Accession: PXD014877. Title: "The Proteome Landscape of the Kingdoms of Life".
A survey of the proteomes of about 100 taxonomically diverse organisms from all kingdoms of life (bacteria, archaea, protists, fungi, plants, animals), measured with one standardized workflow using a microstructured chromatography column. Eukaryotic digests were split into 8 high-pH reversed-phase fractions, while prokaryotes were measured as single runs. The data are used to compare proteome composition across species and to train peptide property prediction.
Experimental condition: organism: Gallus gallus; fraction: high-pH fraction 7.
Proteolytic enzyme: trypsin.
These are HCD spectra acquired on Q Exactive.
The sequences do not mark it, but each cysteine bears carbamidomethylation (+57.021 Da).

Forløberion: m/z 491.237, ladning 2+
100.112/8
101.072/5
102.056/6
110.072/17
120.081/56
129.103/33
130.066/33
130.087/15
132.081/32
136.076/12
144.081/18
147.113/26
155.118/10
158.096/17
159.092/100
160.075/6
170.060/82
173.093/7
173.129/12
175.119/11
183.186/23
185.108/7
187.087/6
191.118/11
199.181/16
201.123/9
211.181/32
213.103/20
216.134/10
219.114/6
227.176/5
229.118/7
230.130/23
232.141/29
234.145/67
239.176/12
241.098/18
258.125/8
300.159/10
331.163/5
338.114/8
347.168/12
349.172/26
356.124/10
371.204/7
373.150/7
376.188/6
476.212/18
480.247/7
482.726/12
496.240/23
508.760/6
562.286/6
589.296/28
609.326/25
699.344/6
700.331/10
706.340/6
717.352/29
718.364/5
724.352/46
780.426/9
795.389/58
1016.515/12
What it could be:
* WADLFDSK, 99%
Intensity explained: 48%
Bonds covered: 7 of 7
Protein's organism: Gallus gallus
Observed mass: 980.459 Da
Annotated peaks: 147.113 (y1); 234.145 (y2); 349.172 (y3); 496.240 (y4); 609.326 (y5); 724.352 (y6); 795.389 (y7); 258.125 (b2); 373.150 (b3); 129.103 (y1-H2O); 130.087 (y1-NH3); 216.134 (y2-H2O); 331.163 (y3-H2O); 706.340 (y6-H2O); 230.130 (a2); 482.726 (parent-NH3++); 201.123 (internal DL-CO); 229.118 (internal DL); 300.159 (internal ADL); 376.188 (internal DLF); 120.081 (immonium F); 159.092 (immonium W)